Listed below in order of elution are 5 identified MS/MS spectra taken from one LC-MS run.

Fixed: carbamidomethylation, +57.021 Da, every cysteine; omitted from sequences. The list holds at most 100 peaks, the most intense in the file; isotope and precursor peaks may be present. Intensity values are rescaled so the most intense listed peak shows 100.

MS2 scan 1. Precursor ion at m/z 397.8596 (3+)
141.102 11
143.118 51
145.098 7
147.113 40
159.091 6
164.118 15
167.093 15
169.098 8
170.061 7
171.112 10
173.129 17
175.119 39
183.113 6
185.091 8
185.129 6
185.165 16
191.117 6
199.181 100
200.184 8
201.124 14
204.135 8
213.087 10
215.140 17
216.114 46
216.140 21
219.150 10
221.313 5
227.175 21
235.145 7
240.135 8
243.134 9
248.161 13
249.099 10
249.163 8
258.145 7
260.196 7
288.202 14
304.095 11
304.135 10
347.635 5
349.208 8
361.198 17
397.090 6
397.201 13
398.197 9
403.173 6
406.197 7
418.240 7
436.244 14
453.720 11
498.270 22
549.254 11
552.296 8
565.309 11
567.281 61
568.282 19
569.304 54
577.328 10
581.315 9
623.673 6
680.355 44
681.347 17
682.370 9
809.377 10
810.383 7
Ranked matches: {"AVDPEDDFKR": "high"}
Chemical formula: C51H78N14O19 | Calculated mass: 1190.5568 Da | Share of listed intensity explained: 14% | Measured neutral mass: 1190.557 Da | Order taken from the database: A1-V2, E5-D6, D7-K9
Peak labels: 175.119 = y1 | 565.309 = y4 | 809.377 = y6 | 453.720 = y7^2 | 171.112 = b2 | 143.118 = a2 | 258.145 = a3 | 810.383 = y6 M+1

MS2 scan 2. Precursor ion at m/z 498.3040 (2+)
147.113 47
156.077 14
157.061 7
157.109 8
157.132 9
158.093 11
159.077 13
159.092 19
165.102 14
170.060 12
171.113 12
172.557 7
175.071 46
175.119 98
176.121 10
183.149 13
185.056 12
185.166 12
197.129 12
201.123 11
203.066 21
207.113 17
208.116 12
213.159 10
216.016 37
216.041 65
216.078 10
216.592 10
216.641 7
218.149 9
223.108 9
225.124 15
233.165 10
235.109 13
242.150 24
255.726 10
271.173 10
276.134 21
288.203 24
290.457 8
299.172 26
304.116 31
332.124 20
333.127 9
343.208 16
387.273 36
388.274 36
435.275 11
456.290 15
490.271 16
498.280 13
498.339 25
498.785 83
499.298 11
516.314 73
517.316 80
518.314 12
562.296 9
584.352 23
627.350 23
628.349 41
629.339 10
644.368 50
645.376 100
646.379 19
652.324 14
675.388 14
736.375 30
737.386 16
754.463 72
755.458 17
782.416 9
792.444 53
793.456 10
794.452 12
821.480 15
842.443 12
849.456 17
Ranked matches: {"LQGLQIPAR": "very high"}
Chemical formula: C44H78N14O12 | Calculated mass: 994.5924 Da | Share of listed intensity explained: 19% | Measured neutral mass: 994.593 Da | Order taken from the database: L1-Q2, P7-A8
Peak labels: 175.119 = y1 | 343.208 = y3 | 456.290 = y4 | 584.352 = y5 | 754.463 = y7 | 242.150 = b2 | 299.172 = b3 | 821.480 = b8 | 157.109 = y1-H2O | 158.093 = y1-NH3 | 225.124 = b2-NH3 | 271.173 = a3 | 176.121 = y1 M+1

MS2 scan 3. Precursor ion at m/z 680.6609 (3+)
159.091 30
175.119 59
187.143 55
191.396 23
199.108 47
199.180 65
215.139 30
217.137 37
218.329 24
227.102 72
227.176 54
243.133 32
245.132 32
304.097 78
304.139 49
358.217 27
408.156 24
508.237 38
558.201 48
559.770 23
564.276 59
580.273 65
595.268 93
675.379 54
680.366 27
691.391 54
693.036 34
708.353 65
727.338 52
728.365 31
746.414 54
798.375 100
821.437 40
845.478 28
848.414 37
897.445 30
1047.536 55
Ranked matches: {"TLQPEPDYGAAVAFFEER": "high"}
Chemical formula: C93H134N22O30 | Calculated mass: 2038.9636 Da | Share of listed intensity explained: 23% | Measured neutral mass: 2038.961 Da | Order taken from the database: T1-L2, Q3-A11, F15-E17
Peak labels: 175.119 = y1 | 580.273 = y4 | 727.338 = y5 | 798.375 = y6 | 897.445 = y7 | 215.139 = b2 | 187.143 = a2

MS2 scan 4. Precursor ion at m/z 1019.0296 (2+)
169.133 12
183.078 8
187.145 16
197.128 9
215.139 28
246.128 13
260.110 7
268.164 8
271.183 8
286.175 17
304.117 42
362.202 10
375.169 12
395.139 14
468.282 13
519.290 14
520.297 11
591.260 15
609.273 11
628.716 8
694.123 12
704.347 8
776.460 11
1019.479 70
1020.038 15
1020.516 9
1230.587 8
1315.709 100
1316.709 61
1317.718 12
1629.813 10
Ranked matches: {"TLAYCIPVVQSLQAMQSK": "high"}
Chemical formula: C89H149N23O27S2 | Calculated mass: 2036.0435 Da | Share of listed intensity explained: 52% | Measured neutral mass: 2036.045 Da | Order taken from the database: T1-L2, Y4-C5, P7-M15, Q16-K18
Peak labels: 362.202 = y3 | 1315.709 = y12 | 215.139 = b2 | 286.175 = b3 | 609.273 = b5 | 197.128 = b2-H2O | 268.164 = b3-H2O | 591.260 = b5-H2O | 704.347 = b6-H2O | 187.145 = a2 | 395.139 = AYC internal | 1316.709 = y12 M+1 | 1317.718 = y12 M+2

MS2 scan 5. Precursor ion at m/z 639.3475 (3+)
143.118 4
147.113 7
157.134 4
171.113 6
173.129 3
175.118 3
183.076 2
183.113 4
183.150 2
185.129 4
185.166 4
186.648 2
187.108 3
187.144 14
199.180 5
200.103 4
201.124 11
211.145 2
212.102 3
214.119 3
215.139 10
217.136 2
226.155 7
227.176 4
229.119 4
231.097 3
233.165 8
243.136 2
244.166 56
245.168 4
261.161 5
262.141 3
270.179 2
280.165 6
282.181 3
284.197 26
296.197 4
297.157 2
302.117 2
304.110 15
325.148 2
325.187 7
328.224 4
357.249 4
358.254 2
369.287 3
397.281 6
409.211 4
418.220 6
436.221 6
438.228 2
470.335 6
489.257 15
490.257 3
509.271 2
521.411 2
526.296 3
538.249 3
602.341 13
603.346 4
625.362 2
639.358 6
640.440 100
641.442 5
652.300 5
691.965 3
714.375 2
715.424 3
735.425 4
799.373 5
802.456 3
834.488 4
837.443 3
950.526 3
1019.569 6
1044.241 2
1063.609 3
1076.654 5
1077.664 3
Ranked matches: {"VSITELAQASNSLIAWGR": "high"}
Chemical formula: C84H138N24O27 | Calculated mass: 1915.0163 Da | Share of listed intensity explained: 11% | Measured neutral mass: 1915.021 Da | Order taken from the database: V1-S2, I3-N11, W16-G17
Peak labels: 175.118 = y1 | 418.220 = y3 | 489.257 = y4 | 602.341 = y5 | 715.424 = y6 | 802.456 = y7 | 187.108 = b2 | 282.181 = b3-H2O | 625.362 = b6-H2O | 490.257 = y4 M+1 | 603.346 = y5 M+1

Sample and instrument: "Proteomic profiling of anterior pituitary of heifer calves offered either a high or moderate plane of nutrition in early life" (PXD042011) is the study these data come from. The sample under study is from Bos taurus. The sample: material: anterior pituitary; time: 21 weeks of age. The enzyme used for digestion was trypsin. The measurements used Q Exactive HF as the mass spectrometer and HCD for fragmentation.